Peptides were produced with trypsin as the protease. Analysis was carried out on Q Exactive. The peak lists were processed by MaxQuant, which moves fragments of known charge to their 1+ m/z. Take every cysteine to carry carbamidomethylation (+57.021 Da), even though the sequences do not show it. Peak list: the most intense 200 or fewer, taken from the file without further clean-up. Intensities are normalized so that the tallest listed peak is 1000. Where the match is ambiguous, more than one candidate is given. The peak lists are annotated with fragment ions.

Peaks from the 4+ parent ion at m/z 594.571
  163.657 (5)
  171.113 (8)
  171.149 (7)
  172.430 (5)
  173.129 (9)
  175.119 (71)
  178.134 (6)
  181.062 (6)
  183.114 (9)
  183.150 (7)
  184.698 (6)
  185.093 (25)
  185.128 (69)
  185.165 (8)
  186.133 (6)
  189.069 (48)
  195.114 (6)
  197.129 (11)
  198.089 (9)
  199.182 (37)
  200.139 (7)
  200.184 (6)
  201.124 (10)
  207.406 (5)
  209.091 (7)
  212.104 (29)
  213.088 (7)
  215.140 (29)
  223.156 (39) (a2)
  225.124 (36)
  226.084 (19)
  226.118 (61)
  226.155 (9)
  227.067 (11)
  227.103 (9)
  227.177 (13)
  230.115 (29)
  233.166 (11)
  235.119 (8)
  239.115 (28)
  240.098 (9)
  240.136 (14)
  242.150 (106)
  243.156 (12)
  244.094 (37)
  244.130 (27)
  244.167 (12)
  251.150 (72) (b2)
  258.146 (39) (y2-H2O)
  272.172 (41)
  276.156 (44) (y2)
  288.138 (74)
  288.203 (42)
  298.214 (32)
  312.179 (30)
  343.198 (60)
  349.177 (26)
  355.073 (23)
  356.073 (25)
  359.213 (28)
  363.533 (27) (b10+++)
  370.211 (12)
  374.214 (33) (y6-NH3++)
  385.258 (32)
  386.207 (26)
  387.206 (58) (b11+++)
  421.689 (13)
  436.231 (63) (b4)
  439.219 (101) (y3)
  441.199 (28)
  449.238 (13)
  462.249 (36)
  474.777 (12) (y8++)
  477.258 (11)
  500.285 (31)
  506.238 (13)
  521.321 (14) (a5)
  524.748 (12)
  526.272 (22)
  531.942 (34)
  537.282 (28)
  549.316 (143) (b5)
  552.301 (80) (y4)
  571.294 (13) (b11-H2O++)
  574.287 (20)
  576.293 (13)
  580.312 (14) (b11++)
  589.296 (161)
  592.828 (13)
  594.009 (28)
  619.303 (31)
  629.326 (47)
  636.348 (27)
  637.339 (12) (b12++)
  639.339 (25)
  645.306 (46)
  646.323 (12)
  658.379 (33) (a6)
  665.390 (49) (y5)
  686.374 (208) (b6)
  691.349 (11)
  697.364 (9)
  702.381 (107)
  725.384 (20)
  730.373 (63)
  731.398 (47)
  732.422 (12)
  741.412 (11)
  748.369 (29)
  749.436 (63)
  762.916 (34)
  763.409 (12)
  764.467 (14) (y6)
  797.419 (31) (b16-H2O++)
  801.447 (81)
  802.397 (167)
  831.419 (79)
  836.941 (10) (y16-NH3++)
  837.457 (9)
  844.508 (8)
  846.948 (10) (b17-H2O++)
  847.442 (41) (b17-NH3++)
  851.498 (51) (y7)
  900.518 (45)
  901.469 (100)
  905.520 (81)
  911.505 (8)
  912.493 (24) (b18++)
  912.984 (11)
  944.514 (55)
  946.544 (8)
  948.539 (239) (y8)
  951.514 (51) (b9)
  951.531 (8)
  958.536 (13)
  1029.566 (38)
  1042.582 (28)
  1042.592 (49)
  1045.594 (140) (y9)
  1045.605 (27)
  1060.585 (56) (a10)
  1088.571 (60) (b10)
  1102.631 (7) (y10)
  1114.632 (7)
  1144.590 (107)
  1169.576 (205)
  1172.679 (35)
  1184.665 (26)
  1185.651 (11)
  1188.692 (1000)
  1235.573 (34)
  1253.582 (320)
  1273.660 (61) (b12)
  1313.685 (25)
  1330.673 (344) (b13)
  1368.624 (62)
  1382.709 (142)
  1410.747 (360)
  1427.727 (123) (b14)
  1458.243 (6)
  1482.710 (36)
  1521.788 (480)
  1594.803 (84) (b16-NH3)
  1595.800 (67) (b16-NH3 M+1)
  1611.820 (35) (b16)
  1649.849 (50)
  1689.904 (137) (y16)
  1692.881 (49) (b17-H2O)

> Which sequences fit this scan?
HLNALHPPAHANGPPSVLLYEK
ID confidence: confident

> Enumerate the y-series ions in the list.
y2, y3, y4, y5, y6, y7, y8, y9, y10 and y16.

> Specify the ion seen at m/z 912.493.
m/z 912.493 corresponds to b18++, i.e. the first 18 residues (HLNALHPPAHANGPPSVL), charge 2+.

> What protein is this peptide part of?
SRP54-type proteins GTP-binding domain-containing protein (NEMVEDRAFT_v1g90575, A7RR36), residues 458 to 479.